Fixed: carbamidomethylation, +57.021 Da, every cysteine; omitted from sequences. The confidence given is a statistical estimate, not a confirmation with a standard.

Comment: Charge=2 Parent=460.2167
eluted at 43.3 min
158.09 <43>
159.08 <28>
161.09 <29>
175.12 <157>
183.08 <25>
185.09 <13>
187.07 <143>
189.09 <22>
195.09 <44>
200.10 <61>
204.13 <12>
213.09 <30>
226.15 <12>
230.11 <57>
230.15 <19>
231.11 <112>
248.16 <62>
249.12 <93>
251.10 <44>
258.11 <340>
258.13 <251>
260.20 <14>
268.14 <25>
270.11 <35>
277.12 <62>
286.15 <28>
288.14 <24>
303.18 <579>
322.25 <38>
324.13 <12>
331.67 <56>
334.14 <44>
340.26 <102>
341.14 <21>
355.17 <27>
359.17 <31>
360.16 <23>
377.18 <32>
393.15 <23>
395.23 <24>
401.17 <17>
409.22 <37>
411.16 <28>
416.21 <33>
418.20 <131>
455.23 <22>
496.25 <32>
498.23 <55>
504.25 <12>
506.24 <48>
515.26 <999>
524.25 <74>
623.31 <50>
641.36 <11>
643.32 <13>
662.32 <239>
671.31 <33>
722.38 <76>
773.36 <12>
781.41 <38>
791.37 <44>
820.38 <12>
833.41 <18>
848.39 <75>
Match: AGEFPDGAR (prob. 0.99)
Modified residues: none
Formula: C39H58N12O14
Calculated monoisotopic mass: 918.4195 Da
Precursor error: -0.8 ppm
Share of listed intensity explained: 73%
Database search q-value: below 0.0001
From protein: Glutamine--tRNA ligase (glnS, Q9I2U8)
Taxon: Pseudomonas aeruginosa
Annotated peaks: 158.09 (y1-NH3), 159.08 (int. GE-CO), 175.12 (y1), 185.09 (int. PD-CO), 187.07 (int. GE), 213.09 (int. PD), 230.11 (a3), 249.12 (y5-H2O(2+)), 258.11 (b3), 258.13 (y5(2+)), 270.11 (int. PDG), 277.12 (int. EF), 286.15 (y3-NH3), 303.18 (y3), 331.67 (y6(2+)), 334.14 (int. GEF), 341.14 (int. PDGA), 360.16 (int. FPD), 401.17 (y4-NH3), 418.20 (y4), 498.23 (y5-NH3), 515.26 (y5), 662.32 (y6), 773.36 (y7-H2O), 791.37 (y7), 848.39 (y8)

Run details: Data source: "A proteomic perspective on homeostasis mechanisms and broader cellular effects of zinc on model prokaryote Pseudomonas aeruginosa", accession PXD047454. Taxon: Pseudomonas aeruginosa PAO1. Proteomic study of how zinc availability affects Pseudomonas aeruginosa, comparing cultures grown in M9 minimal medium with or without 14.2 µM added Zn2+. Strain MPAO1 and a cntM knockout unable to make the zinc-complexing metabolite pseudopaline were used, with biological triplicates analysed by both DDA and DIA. The sample: material: cells; medium: M9 minimal medium; time: 16 h (mid-log phase). Proteins were digested with trypsin. The instrument in this experiment was Q Exactive.